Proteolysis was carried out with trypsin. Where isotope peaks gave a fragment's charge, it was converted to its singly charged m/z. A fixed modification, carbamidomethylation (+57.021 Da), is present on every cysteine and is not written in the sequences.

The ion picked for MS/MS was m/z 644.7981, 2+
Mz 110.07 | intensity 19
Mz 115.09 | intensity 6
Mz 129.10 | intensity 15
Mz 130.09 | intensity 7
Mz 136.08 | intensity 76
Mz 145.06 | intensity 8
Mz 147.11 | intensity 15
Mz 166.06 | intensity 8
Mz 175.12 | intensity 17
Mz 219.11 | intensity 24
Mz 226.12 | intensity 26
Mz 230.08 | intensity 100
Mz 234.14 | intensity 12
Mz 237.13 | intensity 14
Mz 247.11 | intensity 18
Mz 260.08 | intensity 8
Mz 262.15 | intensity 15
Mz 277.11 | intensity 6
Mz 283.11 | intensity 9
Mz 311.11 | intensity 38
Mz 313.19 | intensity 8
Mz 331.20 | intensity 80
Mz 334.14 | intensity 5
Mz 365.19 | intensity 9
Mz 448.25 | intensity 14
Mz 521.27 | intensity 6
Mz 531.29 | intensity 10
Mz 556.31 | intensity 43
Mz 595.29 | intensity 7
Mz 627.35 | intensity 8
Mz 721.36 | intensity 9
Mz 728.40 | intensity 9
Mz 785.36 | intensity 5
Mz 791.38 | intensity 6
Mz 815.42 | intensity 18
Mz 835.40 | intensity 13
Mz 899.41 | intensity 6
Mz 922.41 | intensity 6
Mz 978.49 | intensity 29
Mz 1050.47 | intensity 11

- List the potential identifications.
  YM[Oxidation]YSTAPQPSK
P(correct): 0.99
Alternative assignments: n/a

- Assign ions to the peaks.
  y1-18: 129.10
y1-17: 130.09
imm. Y: 136.08
y1: 147.11
int(PQ): 226.12
y2: 234.14
b2-64: 247.11
a2: 283.11
b2: 311.11
y3-18: 313.19
y3: 331.20
y5: 556.31
y6: 627.35
y7: 728.40
y8: 815.42
y9: 978.49